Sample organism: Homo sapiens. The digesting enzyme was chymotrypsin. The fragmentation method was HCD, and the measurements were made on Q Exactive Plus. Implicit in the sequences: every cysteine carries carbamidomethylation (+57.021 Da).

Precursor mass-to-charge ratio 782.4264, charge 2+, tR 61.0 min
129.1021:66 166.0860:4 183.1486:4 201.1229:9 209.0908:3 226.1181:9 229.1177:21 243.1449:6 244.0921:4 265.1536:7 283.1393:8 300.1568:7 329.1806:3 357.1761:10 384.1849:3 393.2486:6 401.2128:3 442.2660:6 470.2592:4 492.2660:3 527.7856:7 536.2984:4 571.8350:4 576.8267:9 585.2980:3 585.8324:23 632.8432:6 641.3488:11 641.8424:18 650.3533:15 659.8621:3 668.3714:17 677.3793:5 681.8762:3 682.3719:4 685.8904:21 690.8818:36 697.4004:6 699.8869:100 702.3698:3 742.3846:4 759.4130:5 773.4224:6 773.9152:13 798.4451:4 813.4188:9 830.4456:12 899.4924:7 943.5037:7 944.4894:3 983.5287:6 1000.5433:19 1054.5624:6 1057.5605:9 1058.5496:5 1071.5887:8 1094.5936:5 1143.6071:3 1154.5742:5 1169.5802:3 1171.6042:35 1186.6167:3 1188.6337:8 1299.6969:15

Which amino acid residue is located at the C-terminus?
Residue: phenylalanine (F).

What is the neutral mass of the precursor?
In daltons, 1562.838, from (m/z − 1.00728) × 2.

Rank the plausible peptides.
LDAGLARTTTGNKVF
Match probability: 0.99

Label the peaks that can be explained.
ion	m/z
b14++	699.8869
b14-H2O++	690.8818
b12	1171.6042
b2	229.1177
b10	1000.5433
b13-NH3++	641.8424
y13++	668.3714
b13++	650.3533
b13	1299.6969
parent-NH3++	773.9152
b13-H2O++	641.3488
b4	357.1761
b11	1057.5605
a2	201.1229
b9	899.4924
y2	265.1536
b3	300.1568
internal-NK	243.1449
y3	393.2486
b7	697.4004
parent-H2O++	773.4224
a5	442.2660
y10	1094.5936
b12-NH3	1154.5742
y1	166.0860
b5	470.2592
internal-DAG	244.0921
b8	798.4451
a4	329.1806
a12	1143.6071
internal-TGNK	401.2128
y13-NH3++	659.8621

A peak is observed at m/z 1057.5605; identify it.
The ion observed at m/z 1057.5605 is b11. It represents the first 11 residues (LDAGLARTTTG), charge 1+.

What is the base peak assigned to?
The peak at m/z 699.8869 is assigned to b14++, which represents the first 14 residues (LDAGLARTTTGNKV), charge 2+.